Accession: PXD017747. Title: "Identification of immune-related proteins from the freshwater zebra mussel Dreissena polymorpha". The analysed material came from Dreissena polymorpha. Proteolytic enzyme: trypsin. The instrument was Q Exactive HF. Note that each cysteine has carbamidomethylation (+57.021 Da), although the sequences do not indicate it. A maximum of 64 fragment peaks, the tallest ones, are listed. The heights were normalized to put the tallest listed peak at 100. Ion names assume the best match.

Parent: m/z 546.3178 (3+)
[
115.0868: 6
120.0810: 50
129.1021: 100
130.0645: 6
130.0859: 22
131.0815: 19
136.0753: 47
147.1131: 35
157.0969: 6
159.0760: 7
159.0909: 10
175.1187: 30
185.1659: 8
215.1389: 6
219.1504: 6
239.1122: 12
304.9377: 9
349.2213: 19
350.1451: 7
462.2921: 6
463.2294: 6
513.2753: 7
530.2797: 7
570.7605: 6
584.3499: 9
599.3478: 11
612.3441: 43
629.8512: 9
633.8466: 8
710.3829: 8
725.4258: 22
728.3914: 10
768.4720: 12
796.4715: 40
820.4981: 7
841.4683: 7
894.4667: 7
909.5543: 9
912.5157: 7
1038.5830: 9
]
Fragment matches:
y1 147.1131
y4 462.2921
y5 599.3478
y6 728.3914
y7 841.4683
y8 912.5157
b5 612.3441
b6 725.4258
b7 796.4715
b8 909.5543
b9 1038.5830
y1-H2O 129.1021
y1-NH3 130.0859
y6-H2O 710.3829
b11-H2O++ 629.8512
a2 185.1659
a5 584.3499
a7 768.4720
internal LRNE 513.2753
Candidate sequences:
1. VLRNELALEHTLTK | 0.99
Modifications: none | Calculated mass: 1635.9308 Da | Bond coverage: 7 of 13 | Observed mass: 1635.932 Da | Order not shown by the fragments: V1-E5, T11-T13